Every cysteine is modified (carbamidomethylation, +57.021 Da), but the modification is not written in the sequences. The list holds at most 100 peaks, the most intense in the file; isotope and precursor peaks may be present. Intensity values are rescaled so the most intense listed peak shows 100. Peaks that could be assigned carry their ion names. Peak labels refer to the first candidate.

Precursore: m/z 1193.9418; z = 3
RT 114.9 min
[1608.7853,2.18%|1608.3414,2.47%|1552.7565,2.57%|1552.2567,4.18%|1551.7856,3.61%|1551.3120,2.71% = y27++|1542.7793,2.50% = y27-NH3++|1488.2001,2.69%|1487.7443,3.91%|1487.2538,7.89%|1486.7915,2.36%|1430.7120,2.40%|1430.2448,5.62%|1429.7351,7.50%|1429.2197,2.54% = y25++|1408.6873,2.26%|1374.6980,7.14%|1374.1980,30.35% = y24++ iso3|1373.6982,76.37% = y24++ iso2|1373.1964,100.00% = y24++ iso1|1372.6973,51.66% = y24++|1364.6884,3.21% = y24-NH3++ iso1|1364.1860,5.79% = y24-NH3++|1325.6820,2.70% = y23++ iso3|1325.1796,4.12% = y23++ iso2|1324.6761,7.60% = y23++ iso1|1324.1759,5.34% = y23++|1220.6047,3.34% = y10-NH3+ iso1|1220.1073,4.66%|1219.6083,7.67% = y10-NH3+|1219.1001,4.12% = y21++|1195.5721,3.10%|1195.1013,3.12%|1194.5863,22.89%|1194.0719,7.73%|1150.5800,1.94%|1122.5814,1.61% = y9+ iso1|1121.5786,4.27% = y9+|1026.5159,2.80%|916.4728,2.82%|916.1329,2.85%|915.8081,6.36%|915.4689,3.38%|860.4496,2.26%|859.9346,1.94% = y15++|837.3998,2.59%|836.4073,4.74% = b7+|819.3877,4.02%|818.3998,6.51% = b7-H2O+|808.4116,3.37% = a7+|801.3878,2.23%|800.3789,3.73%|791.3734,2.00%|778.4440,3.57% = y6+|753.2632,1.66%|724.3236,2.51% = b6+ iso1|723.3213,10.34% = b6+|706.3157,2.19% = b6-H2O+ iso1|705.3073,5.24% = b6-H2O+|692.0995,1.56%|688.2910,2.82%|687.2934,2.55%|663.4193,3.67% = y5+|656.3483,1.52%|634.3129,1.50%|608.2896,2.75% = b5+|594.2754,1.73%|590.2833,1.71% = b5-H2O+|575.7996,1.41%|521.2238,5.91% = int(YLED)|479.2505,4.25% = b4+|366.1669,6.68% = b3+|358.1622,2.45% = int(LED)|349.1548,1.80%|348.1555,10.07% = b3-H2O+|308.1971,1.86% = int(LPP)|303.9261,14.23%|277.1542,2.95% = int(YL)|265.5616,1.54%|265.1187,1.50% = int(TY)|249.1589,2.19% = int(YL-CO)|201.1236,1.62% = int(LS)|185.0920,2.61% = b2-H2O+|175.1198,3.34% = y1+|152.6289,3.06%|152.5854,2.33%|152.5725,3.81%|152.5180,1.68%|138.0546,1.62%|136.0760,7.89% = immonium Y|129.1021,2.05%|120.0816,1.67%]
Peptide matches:
1) TTYLEDLPPLPEYELSPSKLGDEVDDVYLIR	high
Elemental formula: C163H251N35O55 | Monoisotopic mass: 3578.7920 Da | Explained intensity: 69% | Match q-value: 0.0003 | Species: Mus musculus | Precursor neutral mass: 3578.804 Da

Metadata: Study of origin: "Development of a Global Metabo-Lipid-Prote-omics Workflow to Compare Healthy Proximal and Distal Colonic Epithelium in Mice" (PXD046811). Organism(s): Mus musculus. The sample: genotype: wild type; health: healthy. Protease: trypsin. The instrument in this experiment was Q Exactive HF-X; ions were fragmented by HCD.